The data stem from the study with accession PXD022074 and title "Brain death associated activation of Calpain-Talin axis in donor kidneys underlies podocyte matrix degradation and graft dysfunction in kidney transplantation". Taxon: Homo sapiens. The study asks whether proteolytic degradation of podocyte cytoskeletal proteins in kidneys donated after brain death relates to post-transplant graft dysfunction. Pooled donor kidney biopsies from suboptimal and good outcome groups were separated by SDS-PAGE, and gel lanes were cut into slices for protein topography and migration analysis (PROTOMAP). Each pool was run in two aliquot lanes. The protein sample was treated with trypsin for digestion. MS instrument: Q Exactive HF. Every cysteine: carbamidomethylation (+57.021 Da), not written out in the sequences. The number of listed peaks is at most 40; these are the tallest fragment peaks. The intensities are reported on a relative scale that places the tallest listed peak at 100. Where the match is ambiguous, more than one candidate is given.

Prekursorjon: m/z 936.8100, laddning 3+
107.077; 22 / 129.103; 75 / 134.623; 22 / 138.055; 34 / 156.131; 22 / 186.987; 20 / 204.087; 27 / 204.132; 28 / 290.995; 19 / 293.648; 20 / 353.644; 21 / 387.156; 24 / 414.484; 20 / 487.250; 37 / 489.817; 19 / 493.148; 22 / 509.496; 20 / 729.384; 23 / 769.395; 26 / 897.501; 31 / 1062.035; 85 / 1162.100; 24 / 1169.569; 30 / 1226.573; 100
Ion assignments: 204.132: y2 +GK | 487.250: y5 +GPE | 729.384: y7 +IE | 1169.569: y11 | 1226.573: y12 +G | 1062.035: y20++ | 1162.100: y22++ +SL | 387.156: b4 | 129.103: y1-H2O
Candidate peptides:
- GDVDVSLPKVESDLKGPEVDIEGPEGK | 90%
Modifications: none
Molecular formula: C121H198N30O46
Calculated monoisotopic mass: 2807.4076 Da
Error: +0.2 ppm
Explained intensity: 55%
Backbone bonds with an ion: 8 of 26
Source protein: Neuroblast differentiation-associated protein AHNAK (AHNAK, Q09666)
Protein positions: 4475-4501